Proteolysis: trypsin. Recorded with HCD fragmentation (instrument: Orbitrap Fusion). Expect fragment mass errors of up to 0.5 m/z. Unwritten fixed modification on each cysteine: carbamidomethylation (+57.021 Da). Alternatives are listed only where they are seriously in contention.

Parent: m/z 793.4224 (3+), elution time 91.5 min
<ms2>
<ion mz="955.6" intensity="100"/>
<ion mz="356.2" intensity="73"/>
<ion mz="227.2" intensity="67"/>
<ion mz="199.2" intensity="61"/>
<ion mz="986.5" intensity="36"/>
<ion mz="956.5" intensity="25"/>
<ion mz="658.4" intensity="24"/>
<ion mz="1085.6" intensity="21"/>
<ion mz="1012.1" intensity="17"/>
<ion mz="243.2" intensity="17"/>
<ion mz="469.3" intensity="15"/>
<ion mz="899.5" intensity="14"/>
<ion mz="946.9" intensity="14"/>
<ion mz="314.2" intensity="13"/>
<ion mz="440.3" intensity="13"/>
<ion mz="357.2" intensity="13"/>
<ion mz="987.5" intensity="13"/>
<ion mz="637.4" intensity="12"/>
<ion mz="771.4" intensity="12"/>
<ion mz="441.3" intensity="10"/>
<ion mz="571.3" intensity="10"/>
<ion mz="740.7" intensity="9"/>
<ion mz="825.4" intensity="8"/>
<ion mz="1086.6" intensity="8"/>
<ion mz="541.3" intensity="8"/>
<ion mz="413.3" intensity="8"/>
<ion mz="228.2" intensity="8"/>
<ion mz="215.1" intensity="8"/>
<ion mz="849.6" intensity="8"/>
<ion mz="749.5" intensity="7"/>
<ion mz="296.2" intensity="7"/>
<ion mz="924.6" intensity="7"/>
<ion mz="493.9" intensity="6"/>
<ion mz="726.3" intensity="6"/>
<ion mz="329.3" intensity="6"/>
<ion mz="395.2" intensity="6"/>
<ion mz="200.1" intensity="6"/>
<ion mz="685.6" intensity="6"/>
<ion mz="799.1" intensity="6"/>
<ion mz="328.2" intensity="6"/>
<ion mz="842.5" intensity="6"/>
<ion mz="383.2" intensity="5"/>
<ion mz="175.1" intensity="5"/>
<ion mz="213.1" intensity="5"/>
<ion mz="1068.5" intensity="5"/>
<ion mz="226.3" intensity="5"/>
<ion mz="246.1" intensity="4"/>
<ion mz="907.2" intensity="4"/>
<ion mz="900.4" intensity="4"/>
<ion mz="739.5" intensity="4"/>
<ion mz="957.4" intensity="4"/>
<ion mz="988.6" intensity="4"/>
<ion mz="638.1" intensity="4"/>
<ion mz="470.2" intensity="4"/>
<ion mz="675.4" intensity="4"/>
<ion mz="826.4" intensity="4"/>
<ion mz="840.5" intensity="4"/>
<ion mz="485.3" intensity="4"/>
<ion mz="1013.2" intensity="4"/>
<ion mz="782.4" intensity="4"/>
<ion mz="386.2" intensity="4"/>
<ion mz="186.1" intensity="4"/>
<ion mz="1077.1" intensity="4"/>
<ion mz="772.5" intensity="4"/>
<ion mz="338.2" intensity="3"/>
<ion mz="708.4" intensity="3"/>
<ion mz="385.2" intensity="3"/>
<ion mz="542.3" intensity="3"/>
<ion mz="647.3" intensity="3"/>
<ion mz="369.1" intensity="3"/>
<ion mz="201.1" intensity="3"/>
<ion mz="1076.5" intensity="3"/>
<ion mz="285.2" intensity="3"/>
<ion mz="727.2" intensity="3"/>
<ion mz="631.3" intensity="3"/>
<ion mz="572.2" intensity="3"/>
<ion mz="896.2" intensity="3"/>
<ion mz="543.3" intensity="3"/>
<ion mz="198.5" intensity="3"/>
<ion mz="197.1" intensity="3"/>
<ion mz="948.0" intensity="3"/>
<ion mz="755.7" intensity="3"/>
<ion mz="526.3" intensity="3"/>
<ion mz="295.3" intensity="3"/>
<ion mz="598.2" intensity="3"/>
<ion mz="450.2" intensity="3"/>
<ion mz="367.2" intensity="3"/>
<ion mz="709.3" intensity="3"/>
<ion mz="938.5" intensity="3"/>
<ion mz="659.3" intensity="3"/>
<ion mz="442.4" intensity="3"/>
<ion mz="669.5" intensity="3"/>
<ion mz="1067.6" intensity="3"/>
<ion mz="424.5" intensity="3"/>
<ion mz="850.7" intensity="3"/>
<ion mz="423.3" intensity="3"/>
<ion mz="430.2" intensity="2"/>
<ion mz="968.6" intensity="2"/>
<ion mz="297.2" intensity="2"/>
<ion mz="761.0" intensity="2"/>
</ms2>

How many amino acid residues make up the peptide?
Residue count: 23.

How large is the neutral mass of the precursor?
Take the m/z, subtract 1.00728, multiply what remains by 3, and you get 2377.245 Da.

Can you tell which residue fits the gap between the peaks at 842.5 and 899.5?
They sit 57.0 apart, and that matches glycine (G) (residue mass 57.0).

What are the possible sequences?
1. LLELPDTVQGQVVSGALSMGHAR | 99%

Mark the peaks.
- 175.1: y1
- 199.2: a2
- 227.2: b2
- 246.1: y2
- 338.2: b3-H2O
- 356.2: b3
- 357.2: b3 iso1
- 383.2: y3
- 423.3: y4-NH3
- 440.3: y4
- 469.3: b4
- 470.2: b4 iso1
- 571.3: y5
- 572.2: y5 iso1
- 637.4: y19^3
- 658.4: y6
- 659.3: y6 iso1
- 740.7: b14^2
- 771.4: y7
- 772.5: y7 iso1
- 782.4: b7
- 825.4: y8-NH3
- 826.4: y8-NH3 iso1
- 842.5: y8
- 899.5: y9
- 900.4: y9 iso1
- 955.6: y19^2
- 986.5: y10
- 987.5: y10 iso1
- 1012.1: y20^2
- 1085.6: y11
- 1086.6: y11 iso1

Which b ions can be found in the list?
b2, b3, b4, b7 and b14.

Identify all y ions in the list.
y1, y2, y3, y4, y5, y6, y7, y8, y9, y10, y11, y19 and y20.

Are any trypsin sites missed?
No missed sites.

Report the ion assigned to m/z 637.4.
mz=637.4; ion=y19^3; description=the last 19 residues (PDTVQGQVVSGALSMGHAR), charge 3+